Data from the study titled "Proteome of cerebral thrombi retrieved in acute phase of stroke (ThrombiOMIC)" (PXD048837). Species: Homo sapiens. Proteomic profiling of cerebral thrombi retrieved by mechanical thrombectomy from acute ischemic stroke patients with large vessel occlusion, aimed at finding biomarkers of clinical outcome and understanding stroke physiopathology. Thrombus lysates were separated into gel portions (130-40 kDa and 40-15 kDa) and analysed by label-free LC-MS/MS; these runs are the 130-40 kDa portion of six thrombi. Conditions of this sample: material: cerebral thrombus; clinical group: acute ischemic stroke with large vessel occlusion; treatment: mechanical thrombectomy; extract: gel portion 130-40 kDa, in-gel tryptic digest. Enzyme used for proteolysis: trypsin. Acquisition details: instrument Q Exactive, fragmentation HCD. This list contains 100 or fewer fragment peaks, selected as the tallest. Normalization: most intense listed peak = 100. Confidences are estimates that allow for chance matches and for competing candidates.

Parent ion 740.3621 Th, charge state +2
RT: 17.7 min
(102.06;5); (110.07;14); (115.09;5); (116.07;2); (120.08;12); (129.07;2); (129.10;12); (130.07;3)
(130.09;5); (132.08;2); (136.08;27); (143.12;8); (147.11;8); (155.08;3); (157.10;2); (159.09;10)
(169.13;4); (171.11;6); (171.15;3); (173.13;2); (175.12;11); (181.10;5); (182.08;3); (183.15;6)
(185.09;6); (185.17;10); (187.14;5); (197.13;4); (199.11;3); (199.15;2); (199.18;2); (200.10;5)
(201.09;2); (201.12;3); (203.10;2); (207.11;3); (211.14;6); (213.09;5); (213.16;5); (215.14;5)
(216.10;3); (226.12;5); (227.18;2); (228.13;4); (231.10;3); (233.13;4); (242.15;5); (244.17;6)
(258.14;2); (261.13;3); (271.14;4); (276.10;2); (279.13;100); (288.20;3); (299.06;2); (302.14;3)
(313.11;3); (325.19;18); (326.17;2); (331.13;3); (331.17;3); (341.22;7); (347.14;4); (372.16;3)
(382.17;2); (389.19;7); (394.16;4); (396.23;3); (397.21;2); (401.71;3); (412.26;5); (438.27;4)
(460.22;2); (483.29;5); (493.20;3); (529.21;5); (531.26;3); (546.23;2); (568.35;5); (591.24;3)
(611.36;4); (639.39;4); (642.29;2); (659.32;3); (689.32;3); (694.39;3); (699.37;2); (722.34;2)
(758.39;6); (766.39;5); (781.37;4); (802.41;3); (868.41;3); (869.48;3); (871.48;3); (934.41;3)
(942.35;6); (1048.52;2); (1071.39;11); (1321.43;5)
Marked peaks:
ion	m/z
y1 +Y	182.08
y2 +P	279.13
y3 +D	394.16
y6 +LQS	722.34
b2 +LV	213.16
b3 +Q	341.22
b4 +A	412.26
b5 +A	483.29
b6 +Q	611.36
b7 +M(ox)	758.39
b8 +L	871.48
y2-H2O	261.13
y5-H2O	591.24
b7-CH4SO	694.39
a2	185.17
internal QAA	271.14
internal QSD-H2O	313.11
internal QSD	331.13
internal AQM(ox)	347.14
internal QM(ox)L	389.19
internal AQM(ox)L	460.22
Imm-Y	136.08
Interpretation: LVQAAQM(ox)LQSDPY - 0.99
Mods: oxidation on M7
Calculated mass: 1478.7075 Da
Error: +1.4 ppm
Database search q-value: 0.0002
Measured neutral mass: 1478.710 Da
Specificity: one end was not made by the enzyme
Order taken from the database: L1-V2, Q9-S10